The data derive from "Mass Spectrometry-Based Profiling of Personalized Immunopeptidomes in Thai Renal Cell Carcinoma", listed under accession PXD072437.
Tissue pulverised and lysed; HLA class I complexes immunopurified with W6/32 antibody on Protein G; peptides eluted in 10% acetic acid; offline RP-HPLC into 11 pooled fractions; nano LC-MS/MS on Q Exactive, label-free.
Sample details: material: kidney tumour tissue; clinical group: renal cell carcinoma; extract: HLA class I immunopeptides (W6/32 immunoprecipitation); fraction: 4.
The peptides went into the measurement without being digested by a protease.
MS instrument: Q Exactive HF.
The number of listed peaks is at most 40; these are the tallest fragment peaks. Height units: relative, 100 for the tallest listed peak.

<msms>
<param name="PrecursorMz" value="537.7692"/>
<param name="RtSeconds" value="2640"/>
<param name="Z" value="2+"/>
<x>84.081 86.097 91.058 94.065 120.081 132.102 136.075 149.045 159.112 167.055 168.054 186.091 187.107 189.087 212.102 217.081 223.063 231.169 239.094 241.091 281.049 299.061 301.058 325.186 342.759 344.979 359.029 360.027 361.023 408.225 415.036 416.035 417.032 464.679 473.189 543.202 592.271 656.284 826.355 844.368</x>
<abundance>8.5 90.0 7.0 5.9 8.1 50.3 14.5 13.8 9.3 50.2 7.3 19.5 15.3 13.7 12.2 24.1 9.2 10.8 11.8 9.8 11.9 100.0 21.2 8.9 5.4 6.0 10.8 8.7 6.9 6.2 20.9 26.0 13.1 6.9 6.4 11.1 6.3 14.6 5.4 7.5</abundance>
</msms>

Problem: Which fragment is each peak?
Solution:
86.097	Imm-L/I
132.102	y1
189.087	a2
217.081	b2
231.169	y2
325.186	internal PNL
543.202	b5
656.284	b6
826.355	b8-18
844.368	b8

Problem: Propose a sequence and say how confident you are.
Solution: SEDPNLTSVL [99%]

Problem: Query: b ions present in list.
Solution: b2, b5, b6 and b8.

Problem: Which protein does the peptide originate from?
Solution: Ubiquitin-conjugating enzyme E2 Q2 (UBE2Q2, Q8WVN8), residues 74 to 83.

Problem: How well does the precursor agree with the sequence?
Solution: m/z calculated: 537.7693. Resulting error: -0.2 ppm.

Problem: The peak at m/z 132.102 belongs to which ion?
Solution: Peak at m/z 132.102, assigned y1: the last residue (L), charge 1+.